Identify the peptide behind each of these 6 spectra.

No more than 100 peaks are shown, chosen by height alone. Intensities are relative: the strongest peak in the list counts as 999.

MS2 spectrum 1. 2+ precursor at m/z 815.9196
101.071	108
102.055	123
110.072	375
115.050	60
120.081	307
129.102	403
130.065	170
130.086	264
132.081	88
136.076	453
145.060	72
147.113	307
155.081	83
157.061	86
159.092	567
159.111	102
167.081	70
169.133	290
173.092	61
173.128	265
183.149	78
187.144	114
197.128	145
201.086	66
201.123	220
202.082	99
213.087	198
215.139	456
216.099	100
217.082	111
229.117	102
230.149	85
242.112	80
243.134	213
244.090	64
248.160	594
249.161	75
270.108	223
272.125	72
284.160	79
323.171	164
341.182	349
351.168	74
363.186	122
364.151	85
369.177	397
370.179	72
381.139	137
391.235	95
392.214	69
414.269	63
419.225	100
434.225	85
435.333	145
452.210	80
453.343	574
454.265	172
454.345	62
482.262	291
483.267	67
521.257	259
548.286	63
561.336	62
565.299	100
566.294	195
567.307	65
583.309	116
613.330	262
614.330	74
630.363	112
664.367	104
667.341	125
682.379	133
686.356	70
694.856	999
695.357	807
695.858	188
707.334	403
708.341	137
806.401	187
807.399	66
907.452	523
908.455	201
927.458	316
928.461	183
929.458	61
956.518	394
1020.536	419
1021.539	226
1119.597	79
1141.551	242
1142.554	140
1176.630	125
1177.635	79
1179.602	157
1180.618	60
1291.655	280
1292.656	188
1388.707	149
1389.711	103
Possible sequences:
1. IEPN[Deamidated]GVITVWSADTK: 99%
Elemental formula: C73H115N17O25 | Species: Drosophila melanogaster | Precursor neutral mass: 1629.825 Da
Fragment matches:
y(1): 147.113
y(2): 248.160
y(3): 363.186
y(4): 434.225
y(5): 521.257
y(6): 707.334
y(7): 806.401
y(8): 907.452
y(9): 1020.536
y(10): 1119.597
y(11): 1176.630
y(12): 1291.655
y(13): 1388.707
y(13)²⁺: 694.856
b(2): 243.134
y(1)-H2O: 129.102
y(1)-NH3: 130.086
y(2)-H2O: 230.149
b(11)-H2O: 1179.602
a(2): 215.139
int(PN[Deamidated]G): 270.108
int(N[Deamidated]GV): 272.125
int(PN[Deamidated]GV): 369.177
int(PN[Deamidated]GVI): 482.262
int(PN[Deamidated]GVIT): 583.309
imm. E: 102.055
imm. W: 159.092
y(2)+i: 249.161
int(PN[Deamidated]GV)+i: 370.179
int(PN[Deamidated]GVI)+i: 483.267
y(13)²⁺+i: 695.357
y(13)²⁺+2i: 695.858
y(6)+i: 708.341
y(7)+i: 807.399
y(8)+i: 908.455
y(9)+i: 1021.539
y(11)+i: 1177.635
y(12)+i: 1292.656
y(13)+i: 1389.711

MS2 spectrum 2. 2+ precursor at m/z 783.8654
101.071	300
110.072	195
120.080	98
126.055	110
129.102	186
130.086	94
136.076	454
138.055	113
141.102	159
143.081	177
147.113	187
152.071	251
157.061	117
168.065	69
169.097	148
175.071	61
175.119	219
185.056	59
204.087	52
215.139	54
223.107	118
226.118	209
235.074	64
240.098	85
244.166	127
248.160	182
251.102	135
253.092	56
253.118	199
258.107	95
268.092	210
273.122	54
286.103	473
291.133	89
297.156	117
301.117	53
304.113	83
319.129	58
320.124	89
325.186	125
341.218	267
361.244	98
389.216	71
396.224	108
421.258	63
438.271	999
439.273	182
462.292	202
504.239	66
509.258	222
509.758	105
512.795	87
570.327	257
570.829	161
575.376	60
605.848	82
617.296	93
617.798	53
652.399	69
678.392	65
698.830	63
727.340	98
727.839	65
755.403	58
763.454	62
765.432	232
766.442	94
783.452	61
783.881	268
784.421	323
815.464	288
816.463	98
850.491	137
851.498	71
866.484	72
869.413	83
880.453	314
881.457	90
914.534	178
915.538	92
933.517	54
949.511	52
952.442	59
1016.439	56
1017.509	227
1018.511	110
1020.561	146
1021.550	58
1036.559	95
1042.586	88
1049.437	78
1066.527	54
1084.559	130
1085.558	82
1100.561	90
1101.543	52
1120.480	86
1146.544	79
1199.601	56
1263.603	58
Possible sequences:
1. SYSVIM[Oxidation]LDEAHER via the M+1 peak: 90%
Elemental formula: C66H104N18O24S | Species: Drosophila melanogaster | Precursor neutral mass: 1565.716 Da (M+1 peak)
Fragment matches:
y(1): 175.119
y(7): 869.413
y(8): 1016.439
b(2): 251.102
y(8)-CH4SO: 952.442
b(3)-H2O: 320.124
a(2): 223.107
imm. H: 110.072
imm. Y: 136.076

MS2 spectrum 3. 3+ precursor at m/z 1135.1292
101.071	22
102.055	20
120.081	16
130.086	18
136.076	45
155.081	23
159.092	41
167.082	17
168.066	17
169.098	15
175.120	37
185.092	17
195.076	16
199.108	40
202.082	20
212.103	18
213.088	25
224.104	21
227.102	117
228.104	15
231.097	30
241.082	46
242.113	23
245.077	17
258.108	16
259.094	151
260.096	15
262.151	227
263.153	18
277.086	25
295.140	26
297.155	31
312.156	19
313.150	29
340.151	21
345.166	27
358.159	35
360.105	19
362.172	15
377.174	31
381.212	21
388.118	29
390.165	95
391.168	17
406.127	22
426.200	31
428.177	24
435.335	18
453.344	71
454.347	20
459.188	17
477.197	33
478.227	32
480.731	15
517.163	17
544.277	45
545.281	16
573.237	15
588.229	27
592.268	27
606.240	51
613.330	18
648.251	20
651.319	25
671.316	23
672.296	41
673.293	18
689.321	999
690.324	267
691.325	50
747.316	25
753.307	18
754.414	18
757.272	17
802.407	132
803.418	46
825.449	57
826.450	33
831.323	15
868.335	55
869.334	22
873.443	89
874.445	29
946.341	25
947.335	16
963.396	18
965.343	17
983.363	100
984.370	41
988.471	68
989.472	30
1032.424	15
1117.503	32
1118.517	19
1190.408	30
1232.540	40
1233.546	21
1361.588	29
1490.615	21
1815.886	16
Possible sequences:
1. EEVPEYSEFDDPAQEM[Oxidation]EEDEDALPNTDSR via the M+1 peak: 95%
Elemental formula: C140H204N34O63S | Species: Drosophila melanogaster | Precursor neutral mass: 3402.366 Da (M+1 peak)
Fragment matches:
y(1): 175.120
y(2): 262.151
y(3): 377.174
y(4): 478.227
y(5): 592.268
y(6): 689.321
y(6)²⁺: 345.166
y(7): 802.407
y(8): 873.443
y(9): 988.471
y(10): 1117.503
y(11): 1232.540
y(12): 1361.588
y(13): 1490.615
b(2): 259.094
b(3): 358.159
b(6): 747.316
b(8): 963.396
y(6)-H2O: 671.316
y(6)-NH3: 672.296
b(2)-H2O: 241.082
b(3)-H2O: 340.151
a(1): 102.055
a(2): 231.097
int(PA): 169.098
int(DP-CO): 185.092
int(PE-CO): 199.108
int(PN): 212.103
int(DP): 213.088
int(PE): 227.102
int(ED): 245.077
int(QE): 258.108
int(EM[Oxidation]): 277.086
int(PNT-H2O): 295.140
int(PAQ): 297.155
int(PNT): 313.150
int(DED): 360.105
int(EM[Oxidation]E-H2O): 388.118
int(PEY): 390.165
int(EM[Oxidation]E): 406.127
int(PAQE): 426.200
int(PNTD): 428.177
int(PEYS): 477.197
int(PAQEM[Oxidation]): 573.237
int(PEYSE): 606.240
int(PEYSEF): 753.307
imm. Q: 101.071
imm. F: 120.081
imm. Y: 136.076
int(PE)+i: 228.104
b(2)+i: 260.096
y(2)+i: 263.153
int(PEY)+i: 391.168
y(6)-NH3+i: 673.293
y(6)+i: 690.324
y(6)+2i: 691.325
y(8)+i: 874.445
y(9)+i: 989.472
y(11)+i: 1233.546

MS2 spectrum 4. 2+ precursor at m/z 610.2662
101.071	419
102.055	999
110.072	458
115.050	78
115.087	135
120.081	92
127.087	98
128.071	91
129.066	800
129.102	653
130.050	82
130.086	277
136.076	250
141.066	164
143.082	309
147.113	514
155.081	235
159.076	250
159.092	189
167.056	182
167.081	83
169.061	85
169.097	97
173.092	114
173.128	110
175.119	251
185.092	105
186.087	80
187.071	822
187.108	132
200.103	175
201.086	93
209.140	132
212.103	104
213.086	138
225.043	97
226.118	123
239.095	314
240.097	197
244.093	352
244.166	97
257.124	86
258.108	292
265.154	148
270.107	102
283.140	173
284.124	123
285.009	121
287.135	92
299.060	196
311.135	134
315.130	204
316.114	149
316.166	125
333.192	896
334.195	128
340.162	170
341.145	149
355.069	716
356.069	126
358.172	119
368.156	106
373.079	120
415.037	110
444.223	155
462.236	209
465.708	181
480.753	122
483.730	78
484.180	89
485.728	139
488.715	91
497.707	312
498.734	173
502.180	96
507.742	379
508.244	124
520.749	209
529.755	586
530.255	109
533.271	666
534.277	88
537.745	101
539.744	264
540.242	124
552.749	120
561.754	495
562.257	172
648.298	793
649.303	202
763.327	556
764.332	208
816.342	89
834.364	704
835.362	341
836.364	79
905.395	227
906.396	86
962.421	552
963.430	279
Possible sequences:
1. AGEGAADN[Deamidated]AEWK: 99%
Elemental formula: C51H74N14O21 | Precursor neutral mass: 1218.518 Da
Fragment matches:
y(1): 147.113
y(2): 333.192
y(3): 462.236
y(4): 533.271
y(5): 648.298
y(6): 763.327
y(7): 834.364
y(8): 905.395
y(9): 962.421
b(2): 129.066
b(3): 258.108
b(4): 315.130
y(1)-H2O: 129.102
y(1)-NH3: 130.086
y(2)-NH3: 316.166
y(3)-H2O: 444.223
b(5)-H2O: 368.156
a(2): 101.071
a(4): 287.135
int(GAA): 200.103
int(GEG): 244.093
int(N[Deamidated]AE): 316.114
imm. E: 102.055
imm. W: 159.092
y(2)+i: 334.195
y(4)+i: 534.277
y(5)+i: 649.303
y(6)+i: 764.332
y(7)+i: 835.362
y(7)+2i: 836.364
y(8)+i: 906.396
y(9)+i: 963.430

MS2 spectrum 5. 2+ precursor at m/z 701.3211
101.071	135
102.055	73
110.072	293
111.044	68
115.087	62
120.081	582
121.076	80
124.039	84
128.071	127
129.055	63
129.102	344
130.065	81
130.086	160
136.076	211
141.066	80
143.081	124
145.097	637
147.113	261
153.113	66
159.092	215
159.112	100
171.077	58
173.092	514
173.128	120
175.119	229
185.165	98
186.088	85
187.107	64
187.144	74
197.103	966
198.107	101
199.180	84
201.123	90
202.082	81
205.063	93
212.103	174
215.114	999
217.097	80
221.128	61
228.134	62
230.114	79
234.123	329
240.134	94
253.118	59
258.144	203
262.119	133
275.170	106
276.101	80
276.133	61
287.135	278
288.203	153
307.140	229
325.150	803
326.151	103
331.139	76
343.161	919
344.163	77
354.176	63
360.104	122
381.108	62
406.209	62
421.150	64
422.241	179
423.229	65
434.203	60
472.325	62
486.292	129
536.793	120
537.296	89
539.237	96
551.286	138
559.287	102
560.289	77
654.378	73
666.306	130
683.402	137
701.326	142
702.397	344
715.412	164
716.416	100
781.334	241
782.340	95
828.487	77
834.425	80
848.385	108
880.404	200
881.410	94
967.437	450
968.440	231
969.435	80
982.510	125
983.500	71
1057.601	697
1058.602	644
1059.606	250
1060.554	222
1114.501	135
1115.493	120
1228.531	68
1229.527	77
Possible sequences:
1. TANFSVDDEFQK via the M+1 peak: 99%
Elemental formula: C61H89N15O23 | Species: Drosophila melanogaster | Precursor neutral mass: 1400.628 Da (M+1 peak)
Fragment matches:
y(1): 147.113
y(2): 275.170
y(3): 422.241
y(4): 551.286
y(5): 666.306
y(6): 781.334
y(7): 880.404
y(8): 967.437
y(9): 1114.501
y(10): 1228.531
b(2): 173.092
b(3): 287.135
b(4): 434.203
y(1)-H2O: 129.102
y(1)-NH3: 130.086
y(2)-NH3: 258.144
a(2): 145.097
a(4): 406.209
int(DDE): 360.104
imm. Q: 101.071
imm. E: 102.055
imm. F: 120.081
y(6)+i: 782.340
y(7)+i: 881.410
y(8)+i: 968.440
y(8)+2i: 969.435
y(10)+i: 1229.527

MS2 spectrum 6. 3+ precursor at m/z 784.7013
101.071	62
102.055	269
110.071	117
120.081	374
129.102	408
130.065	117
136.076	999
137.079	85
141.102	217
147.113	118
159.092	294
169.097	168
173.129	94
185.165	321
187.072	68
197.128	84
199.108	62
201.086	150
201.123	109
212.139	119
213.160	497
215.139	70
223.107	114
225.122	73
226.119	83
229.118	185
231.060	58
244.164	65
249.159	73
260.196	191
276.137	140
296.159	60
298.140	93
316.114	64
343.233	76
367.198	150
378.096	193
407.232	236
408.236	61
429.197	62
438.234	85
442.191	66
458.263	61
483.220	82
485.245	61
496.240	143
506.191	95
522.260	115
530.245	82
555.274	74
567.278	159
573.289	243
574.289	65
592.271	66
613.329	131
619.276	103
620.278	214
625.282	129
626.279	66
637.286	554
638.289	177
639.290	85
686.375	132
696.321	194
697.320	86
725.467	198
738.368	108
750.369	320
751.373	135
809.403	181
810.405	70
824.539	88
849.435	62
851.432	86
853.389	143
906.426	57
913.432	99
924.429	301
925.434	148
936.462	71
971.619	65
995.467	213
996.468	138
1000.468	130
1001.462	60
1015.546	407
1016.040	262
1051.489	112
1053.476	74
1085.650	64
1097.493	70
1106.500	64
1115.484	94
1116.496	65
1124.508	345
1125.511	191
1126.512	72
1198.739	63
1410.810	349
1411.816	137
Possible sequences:
1. APPTAEELDAELDSYIN[Deamidated]DM[Oxidation]KI: 99%
Elemental formula: C101H158N22O40S | Species: Drosophila melanogaster | Precursor neutral mass: 2351.082 Da
Fragment matches:
y(2): 260.196
y(3): 407.232
y(4): 522.260
y(5): 637.286
y(6): 750.369
y(7): 913.432
y(8): 1000.468
y(9): 1115.484
b(2): 169.097
b(4): 367.198
b(5): 438.234
b(6): 567.278
b(7): 696.321
b(8): 809.403
b(9): 924.429
b(10): 995.467
b(11): 1124.508
y(3)-CH4SO: 343.233
y(4)-CH4SO: 458.263
y(5)-CH4SO: 573.289
y(5)-H2O: 619.276
y(6)-CH4SO: 686.375
y(7)-CH4SO: 849.435
y(8)-CH4SO: 936.462
y(9)-CH4SO: 1051.489
b(9)-H2O: 906.426
b(11)-H2O: 1106.500
a(2): 141.102
int(PPT): 296.159
int(DAE): 316.114
int(N[Deamidated]DM[Oxidation]): 378.096
int(ELDA): 429.197
int(PPTAE): 496.240
int(N[Deamidated]DM[Oxidation]K): 506.191
int(PPTAEE): 625.282
imm. E: 102.055
imm. Y: 136.076
imm. Y+i: 137.079
y(3)+i: 408.236
y(5)-CH4SO+i: 574.289
int(PPTAEE)+i: 626.279
y(5)+i: 638.289
y(5)+2i: 639.290
b(7)+i: 697.320
y(6)+i: 751.373
b(8)+i: 810.405
b(9)+i: 925.434
b(10)+i: 996.468
y(9)+i: 1116.496
b(11)+i: 1125.511
b(11)+2i: 1126.512

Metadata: Source organism: Drosophila melanogaster. Digest: trypsin. Peptides were fragmented with HCD and the spectra were recorded on Q Exactive.